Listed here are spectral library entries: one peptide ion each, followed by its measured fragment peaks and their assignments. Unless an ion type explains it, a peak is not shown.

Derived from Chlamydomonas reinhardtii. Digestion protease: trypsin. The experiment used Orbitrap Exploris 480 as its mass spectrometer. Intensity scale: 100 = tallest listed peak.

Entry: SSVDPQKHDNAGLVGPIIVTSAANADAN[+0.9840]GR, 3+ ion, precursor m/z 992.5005
211.145,14% = internal-PI
232.141,77% = y2
256.130,9% = b3-H2O
268.166,13% = internal-GPI
324.230,8% = internal-PII
347.168,12% = y3
389.167,17% = b4
418.205,34% = y4
618.785,26% = b12^2
675.326,34% = b13^2
718.313,21% = y7
724.861,28% = b14^2
753.370,24% = b15^2
789.350,32% = y8
801.900,12% = b16^2
858.441,21% = b17^2
858.943,24% = b17^2 M+1
860.389,27% = y9
914.980,23% = b18^2
947.420,52% = y10
994.463,8% = b9
1048.469,100% = y11
1147.537,79% = y12
1260.620,39% = y13
1349.645,20% = b13
1448.715,31% = b14
1470.757,27% = y15
1505.740,23% = b15
1527.779,41% = y16
Certainty: near certain, 99%

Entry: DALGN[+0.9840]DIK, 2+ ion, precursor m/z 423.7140
143.119,4% = internal-LG-CO
147.113,26% = y1
159.077,100% = a2
169.062,3% = b2-H2O
171.113,5% = internal-LG
187.072,39% = b2
260.197,31% = y2
288.084,14% = internal-GN[+0.9840]D
375.226,5% = y3
547.273,36% = y5
660.362,15% = y6
Certainty: near certain, 98%